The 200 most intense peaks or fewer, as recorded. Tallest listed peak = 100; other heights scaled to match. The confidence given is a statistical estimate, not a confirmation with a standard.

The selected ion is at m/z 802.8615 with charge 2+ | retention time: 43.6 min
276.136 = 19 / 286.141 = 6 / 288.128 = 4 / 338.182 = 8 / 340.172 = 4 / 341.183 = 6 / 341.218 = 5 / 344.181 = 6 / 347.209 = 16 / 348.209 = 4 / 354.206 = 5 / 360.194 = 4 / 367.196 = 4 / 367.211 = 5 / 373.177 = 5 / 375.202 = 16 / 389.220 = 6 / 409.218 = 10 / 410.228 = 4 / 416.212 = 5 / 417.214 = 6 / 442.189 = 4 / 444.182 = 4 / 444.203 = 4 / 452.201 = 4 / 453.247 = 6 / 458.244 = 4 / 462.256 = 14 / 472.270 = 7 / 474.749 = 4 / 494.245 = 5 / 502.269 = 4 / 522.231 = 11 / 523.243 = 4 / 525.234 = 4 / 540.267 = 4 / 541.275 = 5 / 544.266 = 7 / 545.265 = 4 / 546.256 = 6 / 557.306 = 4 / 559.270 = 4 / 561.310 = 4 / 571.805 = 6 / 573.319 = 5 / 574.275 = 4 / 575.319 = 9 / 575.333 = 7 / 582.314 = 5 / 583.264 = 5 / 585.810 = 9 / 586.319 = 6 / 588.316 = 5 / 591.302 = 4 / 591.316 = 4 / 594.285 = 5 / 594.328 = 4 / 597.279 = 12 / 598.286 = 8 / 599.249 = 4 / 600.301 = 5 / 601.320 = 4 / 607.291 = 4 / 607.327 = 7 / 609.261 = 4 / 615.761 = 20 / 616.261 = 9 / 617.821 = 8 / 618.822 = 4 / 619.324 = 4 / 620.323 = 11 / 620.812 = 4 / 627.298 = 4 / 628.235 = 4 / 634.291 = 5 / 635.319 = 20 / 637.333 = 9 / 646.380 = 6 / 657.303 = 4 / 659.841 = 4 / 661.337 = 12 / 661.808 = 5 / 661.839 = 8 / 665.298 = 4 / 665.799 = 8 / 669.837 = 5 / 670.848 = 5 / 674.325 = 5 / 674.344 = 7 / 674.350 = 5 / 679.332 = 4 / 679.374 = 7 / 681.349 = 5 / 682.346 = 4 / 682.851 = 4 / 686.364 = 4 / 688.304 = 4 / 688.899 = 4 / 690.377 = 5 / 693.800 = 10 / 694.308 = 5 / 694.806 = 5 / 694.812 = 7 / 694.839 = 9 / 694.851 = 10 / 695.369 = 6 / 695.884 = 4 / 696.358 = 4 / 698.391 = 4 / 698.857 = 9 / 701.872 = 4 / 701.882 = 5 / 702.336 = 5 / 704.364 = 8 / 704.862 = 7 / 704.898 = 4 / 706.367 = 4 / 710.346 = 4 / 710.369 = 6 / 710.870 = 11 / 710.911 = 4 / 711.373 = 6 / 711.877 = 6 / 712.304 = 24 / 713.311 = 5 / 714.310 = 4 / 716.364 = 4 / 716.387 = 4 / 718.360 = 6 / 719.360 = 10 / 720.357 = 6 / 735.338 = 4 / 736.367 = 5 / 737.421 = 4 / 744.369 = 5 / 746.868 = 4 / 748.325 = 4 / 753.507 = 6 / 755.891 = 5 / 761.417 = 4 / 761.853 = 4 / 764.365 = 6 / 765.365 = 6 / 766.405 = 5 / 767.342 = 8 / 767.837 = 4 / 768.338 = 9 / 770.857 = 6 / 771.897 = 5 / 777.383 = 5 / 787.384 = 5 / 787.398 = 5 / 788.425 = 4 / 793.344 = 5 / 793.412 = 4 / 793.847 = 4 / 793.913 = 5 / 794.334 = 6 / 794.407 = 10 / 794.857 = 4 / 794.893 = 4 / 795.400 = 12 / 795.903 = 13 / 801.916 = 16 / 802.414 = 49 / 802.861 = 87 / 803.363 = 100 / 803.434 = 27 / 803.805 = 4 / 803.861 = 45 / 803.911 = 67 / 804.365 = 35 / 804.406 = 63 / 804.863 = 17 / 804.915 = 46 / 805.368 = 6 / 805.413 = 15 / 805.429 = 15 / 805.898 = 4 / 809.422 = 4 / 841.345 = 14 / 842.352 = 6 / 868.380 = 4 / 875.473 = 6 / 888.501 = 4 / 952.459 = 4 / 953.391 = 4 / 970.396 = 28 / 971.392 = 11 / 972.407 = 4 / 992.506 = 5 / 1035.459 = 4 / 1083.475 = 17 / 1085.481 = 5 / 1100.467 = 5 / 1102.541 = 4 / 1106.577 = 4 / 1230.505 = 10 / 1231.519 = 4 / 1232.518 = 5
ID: AFGVM(ox)IEEDGMAYR
How sure: 99%
PTMs: oxidation on M5; Formula: C69H105N17O23S2; Share of listed intensity explained: 37%; Bond coverage: 12 of 13; Protein match: Alkyl hydroperoxide reductase C (ahpC, A0A5C6KXB7); Residues: 108-121; Order taken from the database: Y13-R14
Fragment assignments: p++ isotope (803.363) | p++ (802.861) | p++ 2nd isotope (803.861) | p++ 3rd isotope (804.365) | y8 (970.396) | y6 (712.304) | y10++ (615.761) | b6 (635.319) | b3 (276.136) | y9 (1083.475) | b4 (375.202) | a4 (347.209) | y7 (841.345) | y5 (597.279) | y8 isotope (971.392) | b5 (522.231) | y12++ (693.800) | y10 (1230.505) | y3 (409.218) | y10++ isotope (616.261) | y5 isotope (598.286) | y2 (338.182) | y13++ (767.342) | y12++ 2nd isotope (694.812) | a6 (607.327) | b7 (764.365) | p-NH3++ (794.334) | y7 isotope (842.352) | b7 isotope (765.365) | int(GVM(ox)I) (417.214) | p-CH4SO++ (770.857) | y12++ isotope (694.308) | y6 isotope (713.311) | y12++ 2nd isotope (694.806) | a5 (494.245) | a7 (736.367) | y12-CH4SO++ (661.808) | y6 2nd isotope (714.310) | y13-CH4SO++ (735.338) | y11++ (665.298) | y13++ isotope (767.837) | a4 isotope (348.209) | int(VM(ox)I) (360.194) | y4 (540.267)

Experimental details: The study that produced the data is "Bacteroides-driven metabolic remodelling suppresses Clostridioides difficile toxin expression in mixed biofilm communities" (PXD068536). The sample was prepared from Phocaeicola dorei CL02T00C15. The study asks how Bacteroides species change Clostridioides difficile toxin expression in mixed biofilms. Proteomics compares Phocaeicola (Bacteroides) dorei biofilms grown alone with biofilms co-cultured with C. difficile, three biological replicates each. Conditions of this sample: strain: CL02T00C15; medium: SAB+ broth. Proteins were digested with trypsin. The experiment used timsTOF Pro as its mass spectrometer.